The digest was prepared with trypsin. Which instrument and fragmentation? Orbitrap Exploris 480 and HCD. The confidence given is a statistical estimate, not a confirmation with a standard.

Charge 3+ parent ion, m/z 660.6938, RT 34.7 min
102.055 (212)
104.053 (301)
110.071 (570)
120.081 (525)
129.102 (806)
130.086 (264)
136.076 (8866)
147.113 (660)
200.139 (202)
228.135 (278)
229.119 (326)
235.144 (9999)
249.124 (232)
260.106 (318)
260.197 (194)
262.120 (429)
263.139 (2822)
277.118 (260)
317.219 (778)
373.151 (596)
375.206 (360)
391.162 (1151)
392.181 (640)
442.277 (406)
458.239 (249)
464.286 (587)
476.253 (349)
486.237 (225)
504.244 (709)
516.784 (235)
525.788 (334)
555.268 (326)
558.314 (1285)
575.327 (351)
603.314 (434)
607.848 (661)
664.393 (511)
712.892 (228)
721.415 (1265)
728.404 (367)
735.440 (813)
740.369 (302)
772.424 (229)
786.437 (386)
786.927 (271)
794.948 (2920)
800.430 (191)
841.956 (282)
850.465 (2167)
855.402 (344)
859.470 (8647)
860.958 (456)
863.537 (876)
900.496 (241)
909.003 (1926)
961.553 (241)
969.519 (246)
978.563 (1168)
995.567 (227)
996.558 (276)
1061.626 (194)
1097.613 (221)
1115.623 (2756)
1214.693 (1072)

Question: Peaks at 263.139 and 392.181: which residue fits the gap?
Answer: The gap equals 129.042 and corresponds to glutamate (E), which has a residue mass of 129.043.

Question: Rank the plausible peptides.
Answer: YVEFNLVHDKGTLFGLK [firm, 99%]

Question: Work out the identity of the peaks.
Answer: {"102.06": "immonium E", "110.07": "immonium H", "120.08": "immonium F", "129.10": "y1-H2O+", "130.09": "y1-NH3+", "136.08": "immonium Y", "147.11": "y1+", "200.14": "internal-NL-CO", "228.14": "internal-NL", "229.12": "internal-VE", "235.14": "a2+", "249.12": "internal-EF-CO", "260.20": "y2+", "262.12": "internal-FN", "263.14": "b2+", "277.12": "internal-EF", "317.22": "y3+", "373.15": "internal-EFN-H2O", "375.21": "internal-FNL", "391.16": "internal-EFN", "392.18": "b3+", "464.29": "y4+", "504.24": "internal-EFNL", "558.31": "y10++", "607.85": "y11++", "664.39": "y12++", "721.42": "y13++", "735.44": "y7+", "786.44": "y14-NH3++", "794.95": "y14++", "850.47": "y15-H2O++", "859.47": "y15++", "863.54": "y8+", "900.50": "y16-NH3++", "909.00": "y16++", "978.56": "y9+", "1097.61": "y10-H2O+", "1115.62": "y10+", "1214.69": "y11+"}

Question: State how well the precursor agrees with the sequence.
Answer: Calculated m/z: 660.6912; error: +4.0 ppm.

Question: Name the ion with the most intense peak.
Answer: Identity of m/z 235.144: a2+ - the first 2 residues (YV), charge 1+, minus CO.

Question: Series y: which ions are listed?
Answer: y1, y2, y3, y4, y7, y8, y9, y10, y11, y12, y13, y14, y15 and y16.

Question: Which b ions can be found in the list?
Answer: b2 and b3.